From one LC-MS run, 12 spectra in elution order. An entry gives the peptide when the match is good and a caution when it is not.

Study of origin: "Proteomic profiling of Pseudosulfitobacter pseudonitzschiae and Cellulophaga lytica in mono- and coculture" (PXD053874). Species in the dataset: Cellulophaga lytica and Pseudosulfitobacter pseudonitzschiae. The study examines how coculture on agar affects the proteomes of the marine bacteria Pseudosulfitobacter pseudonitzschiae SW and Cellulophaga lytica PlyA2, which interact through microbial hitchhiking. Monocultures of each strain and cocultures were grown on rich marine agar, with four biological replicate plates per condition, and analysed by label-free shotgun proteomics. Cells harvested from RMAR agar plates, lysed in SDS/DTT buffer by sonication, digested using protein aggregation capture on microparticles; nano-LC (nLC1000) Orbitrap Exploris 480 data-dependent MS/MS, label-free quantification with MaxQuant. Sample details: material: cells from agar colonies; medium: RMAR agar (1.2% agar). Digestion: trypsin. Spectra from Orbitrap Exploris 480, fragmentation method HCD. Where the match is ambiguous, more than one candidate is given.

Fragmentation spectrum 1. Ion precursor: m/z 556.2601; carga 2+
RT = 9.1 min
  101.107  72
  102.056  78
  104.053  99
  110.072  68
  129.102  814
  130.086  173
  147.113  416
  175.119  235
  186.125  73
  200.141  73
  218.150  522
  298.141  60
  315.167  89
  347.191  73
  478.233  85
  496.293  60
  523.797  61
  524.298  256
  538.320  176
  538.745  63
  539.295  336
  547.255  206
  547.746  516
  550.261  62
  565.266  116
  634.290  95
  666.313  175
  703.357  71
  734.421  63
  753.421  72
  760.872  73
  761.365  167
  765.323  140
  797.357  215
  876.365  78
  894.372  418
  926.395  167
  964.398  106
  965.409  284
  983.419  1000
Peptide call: KGEMTSMEAK
Estimated confidence: 0.99
Theoretical neutral mass: 1110.5049 Da
Intensity explained: 76%
Backbone bonds with an ion: 9 of 9
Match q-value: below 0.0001
Measured neutral mass: 1110.506 Da
Ions assigned: 101.107 a1, 102.056 imm E, 104.053 imm M, 129.102 y1-H2O, 130.086 y1-NH3, 147.113 y1, 186.125 b2, 200.141 y2-H2O, 218.150 y2, 298.141 b3-NH3, 315.167 b3, 347.191 y3, 478.233 y4, 547.255 b5, 547.746 precursor-NH3++, 565.266 y5, 634.290 b6, 666.313 y6, 765.323 b7, 797.357 y7, 876.365 b8-H2O, 894.372 b8, 926.395 y8, 965.409 b9, 983.419 y9

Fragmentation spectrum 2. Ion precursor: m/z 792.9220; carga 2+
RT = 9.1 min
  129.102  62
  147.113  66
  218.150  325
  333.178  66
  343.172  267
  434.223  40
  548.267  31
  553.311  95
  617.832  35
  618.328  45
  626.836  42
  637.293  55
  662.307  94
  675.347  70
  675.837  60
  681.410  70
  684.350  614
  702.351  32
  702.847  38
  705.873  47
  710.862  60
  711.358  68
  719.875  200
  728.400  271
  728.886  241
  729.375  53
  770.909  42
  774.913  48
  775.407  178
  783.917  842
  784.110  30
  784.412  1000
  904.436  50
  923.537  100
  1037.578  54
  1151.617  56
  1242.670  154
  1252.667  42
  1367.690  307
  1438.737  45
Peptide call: EGRPIKIENNTDAK
Estimated confidence: 0.99
Theoretical neutral mass: 1583.8267 Da
Intensity explained: 87%
Backbone bonds with an ion: 10 of 13
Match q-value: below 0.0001
Measured neutral mass: 1583.829 Da
Ions assigned: 129.102 y1-H2O, 147.113 y1, 218.150 y2, 333.178 y3, 343.172 b3, 434.223 y4, 548.267 y5, 553.311 b5, 617.832 b11-H2O++, 618.328 b11-NH3++, 626.836 b11++, 662.307 y6, 675.347 b12-H2O++, 675.837 b12-NH3++, 681.410 b6, 684.350 b12++, 710.862 b13-H2O++, 711.358 b13-NH3++, 719.875 b13++, 728.400 y13++, 783.917 precursor-H2O++, 784.412 precursor-NH3++, 904.436 y8, 923.537 b8, 1037.578 b9, 1151.617 b10, 1242.670 y11, 1252.667 b11, 1367.690 b12, 1438.737 b13

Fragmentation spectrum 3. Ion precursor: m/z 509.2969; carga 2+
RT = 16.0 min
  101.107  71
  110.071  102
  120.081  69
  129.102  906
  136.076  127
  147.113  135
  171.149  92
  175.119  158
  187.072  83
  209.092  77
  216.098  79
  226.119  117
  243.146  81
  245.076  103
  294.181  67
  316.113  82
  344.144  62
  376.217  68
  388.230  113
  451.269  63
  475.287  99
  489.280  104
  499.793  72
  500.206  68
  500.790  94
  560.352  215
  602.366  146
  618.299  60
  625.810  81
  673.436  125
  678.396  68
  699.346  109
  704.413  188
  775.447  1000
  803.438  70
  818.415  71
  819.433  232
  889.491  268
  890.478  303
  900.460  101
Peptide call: KNAGVYIPR
Estimated confidence: 0.55
Other possibilities: KANGVYIPR (0.20)
The order of two neighbouring residues is in doubt.
Measured neutral mass: 1016.579 Da
Ions assigned (first sequence): 101.107 a1, 136.076 imm Y, 175.119 y1, 226.119 b2-NH3, 243.146 b2, 388.230 y7++, 704.413 y6, 775.447 y7, 889.491 y8

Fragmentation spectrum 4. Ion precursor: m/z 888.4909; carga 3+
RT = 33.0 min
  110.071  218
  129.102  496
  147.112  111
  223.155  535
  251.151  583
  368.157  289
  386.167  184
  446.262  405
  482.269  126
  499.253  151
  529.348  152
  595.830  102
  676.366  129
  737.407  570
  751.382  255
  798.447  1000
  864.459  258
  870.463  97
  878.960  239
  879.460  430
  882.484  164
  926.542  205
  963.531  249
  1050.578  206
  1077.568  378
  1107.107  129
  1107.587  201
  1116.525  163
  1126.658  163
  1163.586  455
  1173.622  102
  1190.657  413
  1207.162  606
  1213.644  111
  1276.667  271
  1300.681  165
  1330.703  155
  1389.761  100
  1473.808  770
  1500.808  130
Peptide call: HITVNGELVNIPSYSLKPGDVVGVR
Estimated confidence: 0.90
Theoretical neutral mass: 2662.4442 Da
Intensity explained: 62%
Backbone bonds with an ion: 11 of 24
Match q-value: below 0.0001
Measured neutral mass: 2662.451 Da
Ions assigned: 110.071 imm H, 223.155 a2, 251.151 b2, 482.269 b9++, 529.348 y5, 595.830 b11++, 676.366 internal PSYSLK, 737.407 y14++, 751.382 b7, 798.447 y8, 864.459 b8, 882.484 precursor-H2O+++, 926.542 y9, 963.531 b9, 1077.568 b10, 1107.107 y21++, 1126.658 y11, 1173.622 b11-NH3, 1190.657 b11, 1207.162 y23++, 1473.808 y14
Probably mixed in: EQQLLGGEHFTAGFLK (2+), giving 147.112 y1, 386.167 b3, 499.253 b4, 1163.586 y11, 1276.667 y12, 1389.761 y13

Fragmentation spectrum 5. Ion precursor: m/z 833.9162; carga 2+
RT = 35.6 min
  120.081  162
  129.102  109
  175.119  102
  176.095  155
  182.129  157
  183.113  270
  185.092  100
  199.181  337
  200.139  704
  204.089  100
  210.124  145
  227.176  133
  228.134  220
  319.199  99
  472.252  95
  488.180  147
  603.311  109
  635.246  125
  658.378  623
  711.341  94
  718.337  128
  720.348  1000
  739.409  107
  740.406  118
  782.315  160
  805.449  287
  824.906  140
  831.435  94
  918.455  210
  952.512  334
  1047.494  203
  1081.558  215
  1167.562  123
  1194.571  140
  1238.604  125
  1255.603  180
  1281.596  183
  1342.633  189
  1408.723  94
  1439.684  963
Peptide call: QVPSC[+71.0371]EFFPLEATK
Estimated confidence: 0.90
Measured neutral mass: 1665.818 Da
Ions assigned: 120.081 imm F, 129.102 y1-H2O, 185.092 internal PS, 200.139 a2, 210.124 b2-H2O, 228.134 b2, 319.199 y3, 488.180 internal PSC[+71.0371]E, 635.246 internal PSC[+71.0371]EF, 658.378 y6, 711.341 y12-H2O++, 720.348 y12++, 782.315 internal PSC[+71.0371]EFF, 805.449 y7, 824.906 precursor-H2O++, 952.512 y8, 1081.558 y9, 1255.603 y10, 1342.633 y11, 1439.684 y12

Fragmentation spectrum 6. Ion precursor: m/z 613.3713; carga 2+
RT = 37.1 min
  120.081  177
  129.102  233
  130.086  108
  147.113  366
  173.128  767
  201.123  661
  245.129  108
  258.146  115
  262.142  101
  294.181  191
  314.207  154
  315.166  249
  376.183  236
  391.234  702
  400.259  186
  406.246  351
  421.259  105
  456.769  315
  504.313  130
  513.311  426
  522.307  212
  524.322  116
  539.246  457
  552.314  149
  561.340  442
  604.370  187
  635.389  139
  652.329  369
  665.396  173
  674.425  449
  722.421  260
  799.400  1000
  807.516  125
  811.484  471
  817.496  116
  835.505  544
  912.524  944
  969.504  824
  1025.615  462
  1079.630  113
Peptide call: SLLTHLGLPFK
Estimated confidence: 0.99
Theoretical neutral mass: 1224.7230 Da
Intensity explained: 70%
Backbone bonds with an ion: 9 of 10
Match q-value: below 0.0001
Measured neutral mass: 1224.728 Da
Ions assigned: 120.081 imm F, 129.102 y1-H2O, 130.086 y1-NH3, 147.113 y1, 173.128 a2, 201.123 b2, 245.129 internal PF, 294.181 y2, 314.207 b3, 391.234 y3, 406.246 y7++, 421.259 internal HLGL, 456.769 y8++, 504.313 y4, 513.311 y9++, 524.322 a5, 552.314 b5, 561.340 y5, 604.370 precursor-H2O++, 665.396 b6, 674.425 y6, 722.421 b7, 811.484 y7, 817.496 b8-H2O, 835.505 b8, 912.524 y8, 1025.615 y9, 1079.630 b10
Probably mixed in: SGLGLFLYNDK (2+), giving 258.146 b3, 262.142 y2, 315.166 b4, 376.183 y3, 539.246 y4, 652.329 y5, 799.400 y6, 969.504 y8

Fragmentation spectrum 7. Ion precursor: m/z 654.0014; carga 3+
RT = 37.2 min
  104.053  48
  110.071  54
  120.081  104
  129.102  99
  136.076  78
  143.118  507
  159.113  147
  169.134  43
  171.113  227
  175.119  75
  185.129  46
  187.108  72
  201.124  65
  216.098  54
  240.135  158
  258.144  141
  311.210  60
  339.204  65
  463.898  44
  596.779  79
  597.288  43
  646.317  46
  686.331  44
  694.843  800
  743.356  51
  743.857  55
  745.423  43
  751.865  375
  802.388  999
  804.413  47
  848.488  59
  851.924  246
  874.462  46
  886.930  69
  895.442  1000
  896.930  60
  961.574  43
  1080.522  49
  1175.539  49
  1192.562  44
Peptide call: GVMLSHNNLVSNALESFK
Estimated confidence: 0.60
Measured neutral mass: 1958.982 Da
Ions assigned: 104.053 imm M, 110.071 imm H, 120.081 imm F, 129.102 a2, 895.442 y8

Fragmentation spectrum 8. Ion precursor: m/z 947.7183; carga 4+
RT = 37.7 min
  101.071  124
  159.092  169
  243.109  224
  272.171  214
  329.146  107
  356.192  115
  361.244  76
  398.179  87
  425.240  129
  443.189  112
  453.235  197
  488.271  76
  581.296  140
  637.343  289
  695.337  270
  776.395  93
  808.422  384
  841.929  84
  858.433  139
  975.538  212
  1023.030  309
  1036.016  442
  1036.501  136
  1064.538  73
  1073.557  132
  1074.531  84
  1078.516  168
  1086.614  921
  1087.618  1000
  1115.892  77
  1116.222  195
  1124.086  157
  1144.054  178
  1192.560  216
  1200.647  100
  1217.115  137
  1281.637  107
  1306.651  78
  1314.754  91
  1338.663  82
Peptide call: AEQNPWNATTLEWTTPVEHIHGNWPGAIPEVHR
Estimated confidence: 0.90
Theoretical neutral mass: 3786.8291 Da
Intensity explained: 29%
Backbone bonds with an ion: 9 of 32
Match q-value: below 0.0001
Measured neutral mass: 3786.844 Da
Ions assigned: 101.071 imm Q, 159.092 imm W, 329.146 b3, 443.189 b4, 488.271 y9++, 637.343 y5, 975.538 y9, 1023.030 y18++, 1064.538 y19-H2O++, 1073.557 y19++, 1115.892 y29+++, 1116.222 y29+++ M+1, 1124.086 y20++, 1217.115 y21++, 1281.637 y22++

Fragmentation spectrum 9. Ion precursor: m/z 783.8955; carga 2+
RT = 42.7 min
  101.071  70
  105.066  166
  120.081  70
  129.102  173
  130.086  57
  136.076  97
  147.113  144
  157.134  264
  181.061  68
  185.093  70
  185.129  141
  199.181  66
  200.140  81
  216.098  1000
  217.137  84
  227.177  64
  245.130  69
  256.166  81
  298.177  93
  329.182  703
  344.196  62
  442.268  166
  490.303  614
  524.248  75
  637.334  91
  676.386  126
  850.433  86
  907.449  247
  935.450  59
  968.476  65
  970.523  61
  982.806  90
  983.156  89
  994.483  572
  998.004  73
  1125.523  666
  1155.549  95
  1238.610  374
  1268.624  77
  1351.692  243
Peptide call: SQLLMSGC[+71.0371]WPFVK
Estimated confidence: 0.90
Measured neutral mass: 1565.776 Da
Ions assigned: 101.071 imm Q, 120.081 imm F, 129.102 y1-H2O, 130.086 y1-NH3, 147.113 y1, 199.181 internal LL-CO, 216.098 b2, 217.137 internal LM-CO, 227.177 internal LL, 245.130 internal LM, 329.182 b3, 344.196 internal PFV, 442.268 b4, 490.303 y4, 676.386 y5, 850.433 y6, 907.449 y7, 994.483 y8, 1125.523 y9, 1238.610 y10, 1351.692 y11

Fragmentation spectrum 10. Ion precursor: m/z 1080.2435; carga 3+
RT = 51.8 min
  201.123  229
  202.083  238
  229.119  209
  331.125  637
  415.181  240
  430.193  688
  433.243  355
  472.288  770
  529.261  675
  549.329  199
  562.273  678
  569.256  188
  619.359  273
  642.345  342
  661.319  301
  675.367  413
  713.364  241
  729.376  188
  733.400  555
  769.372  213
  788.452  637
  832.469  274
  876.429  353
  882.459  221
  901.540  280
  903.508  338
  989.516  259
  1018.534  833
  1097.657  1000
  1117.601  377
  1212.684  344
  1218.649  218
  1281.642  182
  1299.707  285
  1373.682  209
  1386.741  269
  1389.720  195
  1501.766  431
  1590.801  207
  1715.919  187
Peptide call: SNEVVISPLNEDLITLDSSDPVILIEGQTK
Estimated confidence: 0.99
Theoretical neutral mass: 3237.6868 Da
Intensity explained: 51%
Backbone bonds with an ion: 16 of 29
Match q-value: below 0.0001
Measured neutral mass: 3237.709 Da
Ions assigned: 201.123 internal IS, 202.083 b2, 331.125 b3, 430.193 b4, 433.243 y4, 529.261 b5, 549.329 y10++, 569.256 internal PLNED, 642.345 b6, 675.367 y6, 729.376 b7, 788.452 y7, 901.540 y8, 1097.657 y10, 1212.684 y11, 1299.707 y12, 1386.741 y13, 1501.766 y14, 1715.919 y16
Probably mixed in: DIADFVPNKIMEYINSGNTVDAVNFPSIR (3+), giving 229.119 b2, 415.181 b4, 472.288 y4, 619.359 y5, 661.319 b6, 733.400 y6, 832.469 y7, 903.508 y8, 1018.534 y9, 1117.601 y10, 1218.649 y11, 1373.682 b12, 1389.720 y13

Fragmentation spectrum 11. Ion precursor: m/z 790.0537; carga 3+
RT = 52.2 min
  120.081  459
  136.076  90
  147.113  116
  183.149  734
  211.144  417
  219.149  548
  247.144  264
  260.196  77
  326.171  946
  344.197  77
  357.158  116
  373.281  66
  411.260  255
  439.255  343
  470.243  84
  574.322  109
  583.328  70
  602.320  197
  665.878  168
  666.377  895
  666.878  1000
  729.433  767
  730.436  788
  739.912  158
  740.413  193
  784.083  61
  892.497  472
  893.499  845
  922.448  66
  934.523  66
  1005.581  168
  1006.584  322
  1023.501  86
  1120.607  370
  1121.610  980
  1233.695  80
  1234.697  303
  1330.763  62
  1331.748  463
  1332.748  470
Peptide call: FALYPTVDGAFYTFEELQEK
Estimated confidence: 0.60
Measured neutral mass: 2367.139 Da
Ions assigned: 120.081 imm F, 136.076 imm Y, 147.113 y1, 922.448 y7, 1023.501 y8
Probably mixed in: VFPLDIYPMQLLK (2+), giving 247.144 b2, 260.196 y2, 344.197 b3, 373.281 y3, 729.433 y6, 892.497 y7, 1005.581 y8, 1120.607 y9, 1233.695 y10

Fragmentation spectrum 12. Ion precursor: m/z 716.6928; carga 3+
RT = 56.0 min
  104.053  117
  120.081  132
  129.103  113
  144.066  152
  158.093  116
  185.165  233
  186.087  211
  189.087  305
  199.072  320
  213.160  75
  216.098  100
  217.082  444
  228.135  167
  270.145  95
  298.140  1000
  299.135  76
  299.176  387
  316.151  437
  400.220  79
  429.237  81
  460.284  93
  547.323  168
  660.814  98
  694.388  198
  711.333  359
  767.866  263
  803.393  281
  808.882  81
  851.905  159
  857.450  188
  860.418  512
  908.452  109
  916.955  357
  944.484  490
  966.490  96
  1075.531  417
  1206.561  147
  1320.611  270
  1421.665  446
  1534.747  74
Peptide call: DTVINALTNMMSYFSANKK
Estimated confidence: 0.90
Theoretical neutral mass: 2147.0391 Da
Intensity explained: 92%
Backbone bonds with an ion: 14 of 18
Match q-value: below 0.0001
Measured neutral mass: 2147.057 Da
Ions assigned: 104.053 imm M, 120.081 imm F, 129.103 y1-H2O, 158.093 internal NA-CO, 185.165 internal VI-CO, 186.087 internal NA, 189.087 a2, 199.072 b2-H2O, 213.160 internal VI, 216.098 internal TN, 217.082 b2, 228.135 internal IN, 298.140 b3-H2O, 316.151 b3, 400.220 internal NALT, 429.237 b4, 460.284 y4, 547.323 y5, 660.814 y11++, 694.388 y6, 711.333 y12++, 767.866 y13++, 803.393 y14++, 851.905 y15-NH3++, 857.450 y7, 860.418 y15++, 908.452 y16-NH3++, 916.955 y16++, 944.484 y8, 966.490 y17++, 1075.531 y9, 1206.561 y10, 1320.611 y11, 1421.665 y12, 1534.747 y13